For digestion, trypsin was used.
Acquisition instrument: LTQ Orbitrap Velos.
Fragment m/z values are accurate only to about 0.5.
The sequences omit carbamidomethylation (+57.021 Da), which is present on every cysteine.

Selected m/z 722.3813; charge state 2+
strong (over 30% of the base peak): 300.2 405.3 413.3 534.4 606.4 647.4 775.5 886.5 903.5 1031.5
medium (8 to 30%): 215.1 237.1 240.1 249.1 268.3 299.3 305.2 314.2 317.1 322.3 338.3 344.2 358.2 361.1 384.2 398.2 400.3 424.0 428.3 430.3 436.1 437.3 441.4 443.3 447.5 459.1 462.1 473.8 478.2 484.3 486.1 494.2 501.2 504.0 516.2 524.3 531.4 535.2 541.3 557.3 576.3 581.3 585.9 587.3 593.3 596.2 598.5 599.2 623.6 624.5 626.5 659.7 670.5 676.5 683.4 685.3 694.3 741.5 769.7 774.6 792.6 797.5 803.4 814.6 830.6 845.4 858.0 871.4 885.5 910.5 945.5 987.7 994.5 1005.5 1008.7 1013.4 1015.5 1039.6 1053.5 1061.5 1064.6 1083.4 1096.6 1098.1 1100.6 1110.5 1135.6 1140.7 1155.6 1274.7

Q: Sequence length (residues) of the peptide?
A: Residue count: 12.

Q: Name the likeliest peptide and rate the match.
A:
1. VAELQQQLETER - 99%

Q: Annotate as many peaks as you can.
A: {"405.3": "y3", "534.4": "y4", "647.4": "y5", "775.5": "y6", "903.5": "y7", "1031.5": "y8", "300.2": "b3", "413.3": "b4", "541.3": "b5", "797.5": "b7", "910.5": "b8", "1039.6": "b9", "1140.7": "b10", "885.5": "y7-H2O", "524.3": "b5-NH3", "516.2": "y4-H2O or y8++", "535.2": "y4 iso1"}

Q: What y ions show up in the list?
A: y3, y4, y5, y6, y7 and y8.

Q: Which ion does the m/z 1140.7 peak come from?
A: The signal at m/z 1140.7 corresponds to b10, namely the first 10 residues (VAELQQQLET), charge 1+.

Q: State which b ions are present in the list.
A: b3, b4, b5, b7, b8, b9 and b10.